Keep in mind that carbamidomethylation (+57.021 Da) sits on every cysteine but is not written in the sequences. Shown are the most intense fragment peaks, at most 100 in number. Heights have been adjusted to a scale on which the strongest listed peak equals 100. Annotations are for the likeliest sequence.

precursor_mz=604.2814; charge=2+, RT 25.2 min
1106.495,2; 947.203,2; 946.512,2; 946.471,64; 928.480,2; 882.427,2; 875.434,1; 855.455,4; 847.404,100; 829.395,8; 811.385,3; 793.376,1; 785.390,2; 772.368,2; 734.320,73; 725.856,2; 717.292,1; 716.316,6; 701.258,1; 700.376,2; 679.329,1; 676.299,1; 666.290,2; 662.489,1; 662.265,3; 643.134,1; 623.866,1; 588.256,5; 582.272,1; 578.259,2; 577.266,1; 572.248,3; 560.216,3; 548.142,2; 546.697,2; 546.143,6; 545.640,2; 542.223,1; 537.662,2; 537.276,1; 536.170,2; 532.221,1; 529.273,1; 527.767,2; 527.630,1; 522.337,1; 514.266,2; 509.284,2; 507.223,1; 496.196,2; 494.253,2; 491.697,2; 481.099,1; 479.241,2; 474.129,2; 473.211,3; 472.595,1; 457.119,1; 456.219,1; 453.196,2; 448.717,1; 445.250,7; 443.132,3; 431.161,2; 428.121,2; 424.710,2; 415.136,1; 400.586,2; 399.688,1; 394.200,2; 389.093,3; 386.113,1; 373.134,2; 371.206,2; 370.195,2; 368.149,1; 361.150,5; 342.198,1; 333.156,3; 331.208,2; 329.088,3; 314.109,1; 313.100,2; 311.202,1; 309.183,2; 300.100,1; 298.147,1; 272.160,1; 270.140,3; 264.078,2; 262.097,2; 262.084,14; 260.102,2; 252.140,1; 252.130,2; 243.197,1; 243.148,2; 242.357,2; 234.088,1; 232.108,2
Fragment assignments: 331.208 -> y3; 445.250 -> y5; 734.320 -> y7; 847.404 -> y8; 946.471 -> y9; 1106.495 -> y10; 262.084 -> b2; 361.150 -> b3; 371.206 -> y4-NH3; 588.256 -> y6-NH3; 716.316 -> y7-H2O; 717.292 -> y7-NH3; 829.395 -> y8-H2O; 456.219 -> b4-H2O; 234.088 -> a2; 333.156 -> a3; 232.108 -> int(CV-CO); 260.102 -> int(CV); 342.198 -> int(VLE)
Candidate: TCVLECGGGVR (very high, 99%)
Calculated monoisotopic mass: 1206.5485 Da
Intensity explained: 67%
Cleavages seen: 6 of 10
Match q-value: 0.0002
Precursor neutral mass: 1206.548 Da
Order taken from the database: E5-C6, G9-R11

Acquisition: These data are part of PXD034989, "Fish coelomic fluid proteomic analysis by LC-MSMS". The protein sample was treated with trypsin for digestion. Instrument = timsTOF Pro.